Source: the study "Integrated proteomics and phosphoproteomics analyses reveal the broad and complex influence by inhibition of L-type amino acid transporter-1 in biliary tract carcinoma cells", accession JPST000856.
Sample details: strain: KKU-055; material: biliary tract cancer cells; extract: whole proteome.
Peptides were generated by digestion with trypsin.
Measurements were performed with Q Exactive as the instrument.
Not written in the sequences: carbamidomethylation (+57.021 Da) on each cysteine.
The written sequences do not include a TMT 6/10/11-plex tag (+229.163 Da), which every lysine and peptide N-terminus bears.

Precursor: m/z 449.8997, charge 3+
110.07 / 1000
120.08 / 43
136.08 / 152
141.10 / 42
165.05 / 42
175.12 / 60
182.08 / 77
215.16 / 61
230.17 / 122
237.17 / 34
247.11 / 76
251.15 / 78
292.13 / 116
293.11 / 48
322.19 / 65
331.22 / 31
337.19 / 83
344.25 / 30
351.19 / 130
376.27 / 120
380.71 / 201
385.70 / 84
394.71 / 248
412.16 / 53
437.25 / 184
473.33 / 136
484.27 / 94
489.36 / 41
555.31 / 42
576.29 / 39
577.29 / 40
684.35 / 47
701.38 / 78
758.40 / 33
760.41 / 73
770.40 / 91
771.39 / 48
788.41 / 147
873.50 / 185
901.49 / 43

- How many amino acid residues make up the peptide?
  Its length is 9 residues.

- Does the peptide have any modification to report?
  Nope.

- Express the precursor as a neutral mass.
  The m/z less the proton mass (1.00728), all multiplied by 3, is 1346.677 Da.

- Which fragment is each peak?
  110.07 is imm. H; 394.71 is b5²⁺; 873.50 is a6; 136.08 is imm. Y; 788.41 is b5; 351.19 is b4²⁺; 230.17 is whole tag; 292.13 is y2-H2O; 484.27 is b2-NH3; 770.40 is b5-H2O; 385.70 is b5-H2O²⁺; 251.15 is b2²⁺; 701.38 is b4; 182.08 is y1; 760.41 is a5; 293.11 is y2-NH3; 771.39 is b5-NH3; 684.35 is b4-NH3; 901.49 is b6; 555.31 is b3-NH3

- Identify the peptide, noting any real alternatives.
  RDAESIHQY
Posterior probability: 99%

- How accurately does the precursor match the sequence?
  The expected m/z is 449.9000, making the error -0.7 ppm.